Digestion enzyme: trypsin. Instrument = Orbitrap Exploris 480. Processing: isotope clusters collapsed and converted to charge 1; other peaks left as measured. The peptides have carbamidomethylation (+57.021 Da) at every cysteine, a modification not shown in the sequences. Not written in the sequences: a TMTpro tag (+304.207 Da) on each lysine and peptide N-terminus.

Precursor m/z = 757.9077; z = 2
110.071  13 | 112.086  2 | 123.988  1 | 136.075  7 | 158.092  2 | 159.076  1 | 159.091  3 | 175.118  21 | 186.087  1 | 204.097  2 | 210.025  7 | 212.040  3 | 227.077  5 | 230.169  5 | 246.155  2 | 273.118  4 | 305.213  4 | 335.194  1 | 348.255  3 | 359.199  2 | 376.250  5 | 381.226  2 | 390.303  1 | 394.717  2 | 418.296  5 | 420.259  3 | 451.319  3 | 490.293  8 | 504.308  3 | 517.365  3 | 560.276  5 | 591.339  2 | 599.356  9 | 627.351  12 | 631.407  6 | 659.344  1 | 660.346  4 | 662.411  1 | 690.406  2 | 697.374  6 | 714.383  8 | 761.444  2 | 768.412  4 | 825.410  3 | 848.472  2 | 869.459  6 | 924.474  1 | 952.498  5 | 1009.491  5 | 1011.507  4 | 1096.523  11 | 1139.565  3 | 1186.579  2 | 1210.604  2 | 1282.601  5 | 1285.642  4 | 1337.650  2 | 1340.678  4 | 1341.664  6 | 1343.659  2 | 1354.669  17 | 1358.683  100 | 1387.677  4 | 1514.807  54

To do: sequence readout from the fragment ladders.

The precursor appears at m/z 757.9077 with charge 2+; its neutral mass is 1513.801 Da.

In the y series, reading runs from the C-terminus and begins at water plus a proton (19.018):
y1 175.118: +156.100 = R
y ion 825.410: +650.292 = an unresolved gap
y ion 924.474: +99.064 = V
y ion 1011.507: +87.033 = S
y ion 1139.565: +128.058 = Q
From: last y ion; to: whole peptide (MH+); difference: 375.24 = A with the terminal +304.21

b ions, from the N-terminus, starting at a proton (1.007):
b1 376.250: +375.243 = A with the terminal +304.21
b2 504.308: +128.058 = Q
b3 591.339: +87.031 = S
b4 690.406: +99.067 = V
b5 761.444: +71.038 = A
b6 848.472: +87.028 = S

Given the precursor mass, the b ion at 848.472 and the y ion at 175.118 break bonds that are 492.23 apart: an unresolved gap

Reading, N- to C-terminus: AQSVAS[492.23 Da]R (unresolved stretches are given as masses).

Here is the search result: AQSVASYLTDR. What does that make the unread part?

Gap 492.23 -> YLTD (492.222)
Peptide mass: 1513.806 Da (calculated).

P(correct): 99%
Assigned peaks: 1514.807 -> precursor+ | 175.118 -> y1+ | 136.075 -> immonium Y | 376.250 -> b1+ | 305.213 -> whole tag | 1011.507 -> y9+ | 273.118 -> y2-NH3+ | 825.410 -> y7+ | 1139.565 -> y10+ | 504.308 -> b2+ | 348.255 -> a1+ | 591.339 -> b3+ | 158.092 -> y1-NH3+ | 761.444 -> b5+ | 112.086 -> immonium R-NH3 | 690.406 -> b4+ | 848.472 -> b6+ | 662.411 -> a4+ | 924.474 -> y8+